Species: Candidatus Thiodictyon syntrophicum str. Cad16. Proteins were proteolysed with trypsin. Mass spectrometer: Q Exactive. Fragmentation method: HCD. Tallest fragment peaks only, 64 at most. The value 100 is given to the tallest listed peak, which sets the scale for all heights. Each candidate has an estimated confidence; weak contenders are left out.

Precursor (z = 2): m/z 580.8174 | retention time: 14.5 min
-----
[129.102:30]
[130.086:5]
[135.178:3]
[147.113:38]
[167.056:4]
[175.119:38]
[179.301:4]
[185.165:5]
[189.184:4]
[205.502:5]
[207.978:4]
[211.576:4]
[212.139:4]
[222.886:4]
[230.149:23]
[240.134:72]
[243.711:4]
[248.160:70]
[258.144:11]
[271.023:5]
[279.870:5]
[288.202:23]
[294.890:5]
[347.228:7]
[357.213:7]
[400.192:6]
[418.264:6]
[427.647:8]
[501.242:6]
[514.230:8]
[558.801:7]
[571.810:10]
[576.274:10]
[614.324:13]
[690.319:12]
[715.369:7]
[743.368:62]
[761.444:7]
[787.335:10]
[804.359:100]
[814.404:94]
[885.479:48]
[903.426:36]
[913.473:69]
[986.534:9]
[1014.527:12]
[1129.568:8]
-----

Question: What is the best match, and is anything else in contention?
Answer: {"RQDTIEAVTK": "99%"}

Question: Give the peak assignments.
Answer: 129.102 is y1-H2O | 130.086 is y1-NH3 | 147.113 is y1 | 230.149 is y2-H2O | 248.160 is y2 | 347.228 is y3 | 400.192 is b3 | 418.264 is y4 | 501.242 is b4 | 571.810 is precursor-H2O 2+ | 614.324 is b5 | 715.369 is a6 | 743.368 is b6 | 761.444 is y7 | 814.404 is b7 | 885.479 is a8 | 913.473 is b8 | 1014.527 is b9

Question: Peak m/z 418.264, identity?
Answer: That peak, m/z 418.264, is y4: the last 4 residues (AVTK), charge 1+.